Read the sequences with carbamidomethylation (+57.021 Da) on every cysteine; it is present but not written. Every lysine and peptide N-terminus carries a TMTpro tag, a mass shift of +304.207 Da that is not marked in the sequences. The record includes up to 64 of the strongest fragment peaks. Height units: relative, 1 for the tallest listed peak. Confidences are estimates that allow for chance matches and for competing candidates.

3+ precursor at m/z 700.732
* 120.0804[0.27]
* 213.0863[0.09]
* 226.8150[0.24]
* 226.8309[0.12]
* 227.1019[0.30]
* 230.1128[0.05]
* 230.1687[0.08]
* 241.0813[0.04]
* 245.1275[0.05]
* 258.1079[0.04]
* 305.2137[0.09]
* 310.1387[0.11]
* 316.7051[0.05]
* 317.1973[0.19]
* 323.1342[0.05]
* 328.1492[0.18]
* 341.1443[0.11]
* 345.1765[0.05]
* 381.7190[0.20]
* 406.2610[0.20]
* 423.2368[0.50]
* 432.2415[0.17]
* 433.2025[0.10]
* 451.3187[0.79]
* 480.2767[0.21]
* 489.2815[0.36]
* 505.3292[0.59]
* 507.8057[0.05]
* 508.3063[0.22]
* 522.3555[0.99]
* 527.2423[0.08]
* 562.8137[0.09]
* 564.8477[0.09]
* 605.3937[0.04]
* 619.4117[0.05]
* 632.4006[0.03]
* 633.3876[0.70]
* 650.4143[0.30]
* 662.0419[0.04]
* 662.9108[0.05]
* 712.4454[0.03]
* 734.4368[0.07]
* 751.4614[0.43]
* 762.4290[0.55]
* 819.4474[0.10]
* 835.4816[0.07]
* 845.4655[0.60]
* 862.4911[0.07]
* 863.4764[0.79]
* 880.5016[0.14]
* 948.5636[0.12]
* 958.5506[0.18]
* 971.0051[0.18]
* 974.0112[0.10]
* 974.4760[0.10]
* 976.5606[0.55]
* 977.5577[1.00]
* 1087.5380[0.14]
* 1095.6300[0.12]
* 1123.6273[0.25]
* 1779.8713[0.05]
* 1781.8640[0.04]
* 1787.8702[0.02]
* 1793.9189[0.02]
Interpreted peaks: immonium F at 120.0804, int PE at 227.1019, int TQ at 230.1128, int FP at 245.1275, int QE at 258.1079, cleaved tag at 305.2137, int PET-H2O at 310.1387, y3-NH3++ at 317.1973, int PET at 328.1492, b1 at 406.2610, y5-NH3++ at 432.2415, y1 at 451.3187, y6-H2O++ at 480.2767, y6++ at 489.2815, b2 at 505.3292, y2 at 522.3555, int PETQA at 527.2423, y7++ at 562.8137, a3 at 605.3937, y3-H2O at 632.4006, b3 at 633.3876, y3 at 650.4143, y4-NH3 at 734.4368, y4 at 751.4614, b4 at 762.4290, a5 at 835.4816, b5-H2O at 845.4655, y5-H2O at 862.4911, b5 at 863.4764, y5 at 880.5016, a6 at 948.5636, b6-H2O at 958.5506, b6 at 976.5606, y6 at 977.5577, a7 at 1095.6300, b7 at 1123.6273
Peptide: TVQETLFPETQAK (confidence 99%)
Formula: C82[13C]14H156N18[15N]4O29 | Theoretical neutral mass: 2099.1760 Da | Explained intensity: 79% | Observed mass: 2099.174 Da | Residues the ladder does not order: none

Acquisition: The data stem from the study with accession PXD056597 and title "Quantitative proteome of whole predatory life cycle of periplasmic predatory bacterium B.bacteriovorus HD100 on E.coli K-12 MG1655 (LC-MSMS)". The sample was obtained from Bdellovibrio bacteriovorus HD100. Conditions of this sample: strain: HD100 and K-12 MG1655; material: cell pellet; genotype: wild type; medium: Ca/HEPES buffer. The protease used was trypsin. Run on Orbitrap Fusion Lumos.